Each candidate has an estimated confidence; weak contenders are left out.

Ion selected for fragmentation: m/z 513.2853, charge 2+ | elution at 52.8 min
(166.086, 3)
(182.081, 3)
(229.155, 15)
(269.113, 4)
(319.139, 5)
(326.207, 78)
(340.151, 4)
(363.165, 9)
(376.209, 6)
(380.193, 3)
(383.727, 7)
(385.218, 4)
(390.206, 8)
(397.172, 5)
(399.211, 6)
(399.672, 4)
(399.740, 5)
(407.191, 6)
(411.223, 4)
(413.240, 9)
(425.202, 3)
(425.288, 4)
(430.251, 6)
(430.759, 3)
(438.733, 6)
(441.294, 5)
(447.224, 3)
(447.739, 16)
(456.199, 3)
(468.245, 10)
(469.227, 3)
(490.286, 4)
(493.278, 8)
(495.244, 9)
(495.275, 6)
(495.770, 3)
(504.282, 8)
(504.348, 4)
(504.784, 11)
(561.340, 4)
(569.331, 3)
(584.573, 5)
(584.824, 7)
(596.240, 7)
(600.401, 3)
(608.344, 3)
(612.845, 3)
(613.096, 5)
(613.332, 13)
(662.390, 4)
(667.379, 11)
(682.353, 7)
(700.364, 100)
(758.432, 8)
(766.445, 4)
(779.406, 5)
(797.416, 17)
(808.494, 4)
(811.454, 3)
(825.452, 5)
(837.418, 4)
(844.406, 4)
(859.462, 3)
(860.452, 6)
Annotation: 700.364 = b6 | 326.207 = y3 | 797.416 = b7 | 447.739 = b8^2+ | 229.155 = y2 | 613.332 = b5 | 413.240 = y4 | 390.206 = b7-H2O^2+ | 504.282 = prec-H2O^2+ | 682.353 = b6-H2O | 399.211 = b7^2+ | 438.733 = b8-H2O^2+ | 397.172 = int(DSPP) | 779.406 = b7-H2O | 385.218 = b3
Proposed sequence: RLDIDSPPI
Match confidence: strong
Close rivals: nothing close
Mods: none; Calculated mass: 1024.5553 Da; Error: +0.7 ppm; Bonds covered: 5 of 8; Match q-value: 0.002; Taxon: Homo sapiens; Observed mass: 1024.556 Da

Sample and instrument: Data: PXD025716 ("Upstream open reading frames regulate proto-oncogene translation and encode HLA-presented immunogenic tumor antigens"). Organism(s): Homo sapiens. Sample conditions: material: CD34-enriched hematopoietic progenitor cells from mobilized blood; clinical group: benign (no hematological malignancy); extract: HLA class I peptides (W6/32 immunoaffinity); method: nano-LC-MS/MS, Orbitrap Fusion Lumos, CID, positive. Protease: none. Fragmentation used: CID.